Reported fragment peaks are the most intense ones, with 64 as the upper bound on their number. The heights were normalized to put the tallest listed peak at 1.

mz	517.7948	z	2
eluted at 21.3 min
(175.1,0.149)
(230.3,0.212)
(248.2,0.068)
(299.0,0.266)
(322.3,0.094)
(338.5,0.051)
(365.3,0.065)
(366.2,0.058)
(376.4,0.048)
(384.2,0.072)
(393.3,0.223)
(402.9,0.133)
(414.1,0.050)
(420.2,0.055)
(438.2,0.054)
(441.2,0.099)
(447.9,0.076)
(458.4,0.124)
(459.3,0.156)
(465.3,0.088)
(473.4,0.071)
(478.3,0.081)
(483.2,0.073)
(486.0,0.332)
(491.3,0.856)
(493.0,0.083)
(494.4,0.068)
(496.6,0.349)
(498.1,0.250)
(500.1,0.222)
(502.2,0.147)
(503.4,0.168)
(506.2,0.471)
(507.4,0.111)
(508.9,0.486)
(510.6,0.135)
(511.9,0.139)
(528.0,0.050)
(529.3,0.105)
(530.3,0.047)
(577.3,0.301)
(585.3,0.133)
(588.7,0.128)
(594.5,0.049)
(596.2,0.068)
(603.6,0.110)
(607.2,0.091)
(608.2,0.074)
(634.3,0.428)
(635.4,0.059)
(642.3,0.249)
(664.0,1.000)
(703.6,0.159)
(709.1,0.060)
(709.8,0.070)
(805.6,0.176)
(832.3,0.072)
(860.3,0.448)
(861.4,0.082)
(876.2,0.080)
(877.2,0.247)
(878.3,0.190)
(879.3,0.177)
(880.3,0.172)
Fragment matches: y1 175.1; a1 365.3; y3-NH3 384.2; b1 393.3; y4-NH3 441.2; y4 458.4; a2 478.3; b2 506.2; prec-H2O++ 508.9; y5 529.3; y5 iso1 530.3; b3 577.3; b4 634.3; b4 iso1 635.4; y6 642.3; b6 860.3; b6 iso1 861.4
Putative IDs:
- (+229.16)-YLAGPER (probable, 95%)
Mods: a TMT 6/10/11-plex tag on the N-terminus
Elemental formula: C44[13C]4H76N11[15N]O13
Calculated monoisotopic mass: 1033.5759 Da
Precursor error: -0.9 ppm
Explained intensity: 32%
Precursor neutral mass: 1033.575 Da
Residues whose order the peaks leave open: P5-E6

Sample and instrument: Source species: Homo sapiens. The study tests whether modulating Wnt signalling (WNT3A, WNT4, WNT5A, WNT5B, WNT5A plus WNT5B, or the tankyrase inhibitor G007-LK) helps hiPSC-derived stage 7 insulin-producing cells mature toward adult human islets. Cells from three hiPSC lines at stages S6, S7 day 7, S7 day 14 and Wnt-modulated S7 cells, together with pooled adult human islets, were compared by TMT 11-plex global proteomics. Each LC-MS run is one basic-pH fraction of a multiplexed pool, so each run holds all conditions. The sample: run type: fraction series; material: hiPSC-derived pancreatic endocrine cells and adult pancreatic islets (mixed in TMT pool); extract: basic pH reversed-phase peptide fraction. The enzyme used for digestion was trypsin. The instrument was Orbitrap Fusion, and the fragmentation method was CID. The fragment scans are low resolution (about ±0.5 m/z).